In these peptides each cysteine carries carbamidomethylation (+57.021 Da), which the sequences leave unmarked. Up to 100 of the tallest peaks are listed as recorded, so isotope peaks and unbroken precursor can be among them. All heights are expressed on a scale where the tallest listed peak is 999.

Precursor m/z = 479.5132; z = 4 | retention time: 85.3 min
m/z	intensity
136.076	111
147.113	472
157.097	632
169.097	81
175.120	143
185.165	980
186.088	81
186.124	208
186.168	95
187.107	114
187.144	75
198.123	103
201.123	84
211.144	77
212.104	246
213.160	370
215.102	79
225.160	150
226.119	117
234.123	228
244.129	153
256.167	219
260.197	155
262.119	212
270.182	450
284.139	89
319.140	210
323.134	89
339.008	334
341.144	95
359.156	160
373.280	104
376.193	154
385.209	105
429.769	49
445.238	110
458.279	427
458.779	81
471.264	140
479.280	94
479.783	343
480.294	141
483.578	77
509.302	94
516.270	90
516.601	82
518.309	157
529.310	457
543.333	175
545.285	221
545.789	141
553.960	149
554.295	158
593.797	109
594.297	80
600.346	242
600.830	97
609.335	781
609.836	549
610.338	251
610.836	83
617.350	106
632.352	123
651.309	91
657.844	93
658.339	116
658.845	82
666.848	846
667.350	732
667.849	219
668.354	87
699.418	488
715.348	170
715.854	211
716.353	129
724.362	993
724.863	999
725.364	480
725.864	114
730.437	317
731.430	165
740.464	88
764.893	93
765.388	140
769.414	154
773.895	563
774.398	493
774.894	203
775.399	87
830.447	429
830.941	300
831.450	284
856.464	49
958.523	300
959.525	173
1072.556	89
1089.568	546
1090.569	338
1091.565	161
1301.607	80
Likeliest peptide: VGVLVDN[+0.9840]KMQMRPWLK
Certainty: 99%
Chemical formula: C86H143N23O22S2
Calculated mass: 1914.0219 Da
Precursor error: +0.9 ppm
Explained intensity: 66%
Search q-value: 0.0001
Residues the ladder does not order: V1-G2, Q10-R12, P13-W14
Fragment assignments: 724.863 (y11++ iso1), 724.362 (y11++), 185.165 (internal VL-CO), 666.848 (y10++), 609.335 (y9++), 667.350 (y10++ iso1), 157.097 (b2+), 773.895 (y12++), 609.836 (y9++ iso1), 1089.568 (y8+), 774.398 (y12++ iso1), 725.364 (y11++ iso2), 147.113 (y1+), 270.182 (internal GVL), 830.447 (y13++), 213.160 (internal VL), 1090.569 (y8+ iso1), 958.523 (y7+), 610.338 (y9++ iso2), 545.285 (y8++), 256.167 (b3+), 667.849 (y10++ iso2), 715.854 (y11-NH3++), 774.894 (y12++ iso2), 543.333 (y4+), 959.525 (y7+ iso1), 715.348 (y11-H2O++), 1091.565 (y8+ iso2), 359.156 (internal DN[+0.9840]K), 554.295 (y13+++ iso1), 260.197 (y2+), 244.129 (internal N[+0.9840]K), 553.960 (y13+++), 545.789 (y8++ iso1), 765.388 (y12-NH3++), 716.353 (y11-NH3++ iso1), 658.339 (y10-NH3++), 187.107 (internal VD-CO), 725.864 (y11++ iso3), 600.830 (y9-NH3++), 186.168 (internal VL-CO iso1), 764.893 (y12-H2O++), 516.270 (y12+++), 284.139 (internal PW), 668.354 (y10++ iso3), 775.399 (y12++ iso3), 610.836 (y9++ iso3), 658.845 (y10-NH3++ iso1), 516.601 (y12+++ iso1), 215.102 (internal VD)

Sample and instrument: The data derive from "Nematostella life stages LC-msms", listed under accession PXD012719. The material is from Nematostella vectensis. The enzyme used for digestion was trypsin. The fragmentation method was HCD, and the measurements were made on Q Exactive.